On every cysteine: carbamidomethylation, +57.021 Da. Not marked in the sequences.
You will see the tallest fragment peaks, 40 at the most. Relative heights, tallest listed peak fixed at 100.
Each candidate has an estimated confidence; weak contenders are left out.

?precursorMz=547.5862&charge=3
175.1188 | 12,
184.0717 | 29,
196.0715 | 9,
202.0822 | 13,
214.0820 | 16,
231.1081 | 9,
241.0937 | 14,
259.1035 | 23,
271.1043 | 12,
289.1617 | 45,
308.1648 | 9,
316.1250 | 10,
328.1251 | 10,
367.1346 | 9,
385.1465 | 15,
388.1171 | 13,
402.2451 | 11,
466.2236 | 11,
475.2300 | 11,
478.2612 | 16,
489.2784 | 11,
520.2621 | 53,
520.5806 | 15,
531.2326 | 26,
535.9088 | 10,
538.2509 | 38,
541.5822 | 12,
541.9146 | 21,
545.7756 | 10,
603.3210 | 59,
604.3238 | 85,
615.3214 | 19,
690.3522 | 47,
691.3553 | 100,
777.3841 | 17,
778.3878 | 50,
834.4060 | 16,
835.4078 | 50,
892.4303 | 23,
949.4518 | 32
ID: QEM[Oxidation]EQLNHHTTTR - 0.50
Neutral mass: 1639.737 Da
Ions assigned:
175.1188 | 12 [y1],
184.0717 | 29 [unknown],
196.0715 | 9 [unknown],
202.0822 | 13 [unknown],
214.0820 | 16 [unknown],
231.1081 | 9 [unknown],
241.0937 | 14 [unknown],
259.1035 | 23 [unknown],
271.1043 | 12 [unknown],
289.1617 | 45 [unknown],
308.1648 | 9 [y5++],
316.1250 | 10 [unknown],
328.1251 | 10 [unknown],
367.1346 | 9 [unknown],
385.1465 | 15 [unknown],
388.1171 | 13 [b3-NH3],
402.2451 | 11 [unknown],
466.2236 | 11 [unknown],
475.2300 | 11 [unknown],
478.2612 | 16 [y4],
489.2784 | 11 [unknown],
520.2621 | 53 [unknown],
520.5806 | 15 [unknown],
531.2326 | 26 [unknown],
535.9088 | 10 [unknown],
538.2509 | 38 [unknown],
541.5822 | 12 [precursor-H2O+++],
541.9146 | 21 [precursor-NH3+++],
545.7756 | 10 [y9-NH3++],
603.3210 | 59 [unknown],
604.3238 | 85 [unknown],
615.3214 | 19 [y5],
690.3522 | 47 [unknown],
691.3553 | 100 [unknown],
777.3841 | 17 [unknown],
778.3878 | 50 [unknown],
834.4060 | 16 [unknown],
835.4078 | 50 [unknown],
892.4303 | 23 [unknown],
949.4518 | 32 [unknown]

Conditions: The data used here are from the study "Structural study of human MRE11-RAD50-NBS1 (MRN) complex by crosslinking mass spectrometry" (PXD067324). The sample was prepared from Homo sapiens. Recorded for this sample: material: purified recombinant MRN complex with ATM and DNA; strain: Expi293F (expression host); treatment: BS3 crosslinking with 80 bp dsDNA, ATP and ATM; extract: in-gel trypsin digest. Protease: trypsin. Recorded on Orbitrap Exploris 480. These are deconvoluted peaks, so an ion of higher charge, the precursor included, can appear at its 1+ m/z.